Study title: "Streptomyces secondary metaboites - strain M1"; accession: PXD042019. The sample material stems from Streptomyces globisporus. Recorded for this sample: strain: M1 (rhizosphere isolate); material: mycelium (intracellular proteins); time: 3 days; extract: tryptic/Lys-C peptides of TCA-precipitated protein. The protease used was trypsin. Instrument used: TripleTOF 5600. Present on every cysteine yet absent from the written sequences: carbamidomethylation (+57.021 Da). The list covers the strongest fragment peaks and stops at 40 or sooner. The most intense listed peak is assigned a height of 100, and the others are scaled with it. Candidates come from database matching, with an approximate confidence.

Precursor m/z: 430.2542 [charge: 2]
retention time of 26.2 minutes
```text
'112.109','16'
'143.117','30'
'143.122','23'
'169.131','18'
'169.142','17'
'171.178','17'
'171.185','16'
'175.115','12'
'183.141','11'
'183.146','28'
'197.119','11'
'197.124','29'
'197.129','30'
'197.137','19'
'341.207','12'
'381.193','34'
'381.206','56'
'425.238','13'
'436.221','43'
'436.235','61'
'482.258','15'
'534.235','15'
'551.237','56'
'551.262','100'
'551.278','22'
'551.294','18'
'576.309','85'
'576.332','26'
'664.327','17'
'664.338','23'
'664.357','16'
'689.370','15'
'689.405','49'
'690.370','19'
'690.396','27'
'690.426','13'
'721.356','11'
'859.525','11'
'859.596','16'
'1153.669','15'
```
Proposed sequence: GLLSNSIR
Assignment confidence: good
Chemical formula: C36H66N12O12
Theoretical neutral mass: 858.4923 Da
Cleavages seen: 2 of 7
Residues the ladder does not order: G1-L2, S4-R8
Annotation: 576.309: y5; 689.405: y6; 143.117: a2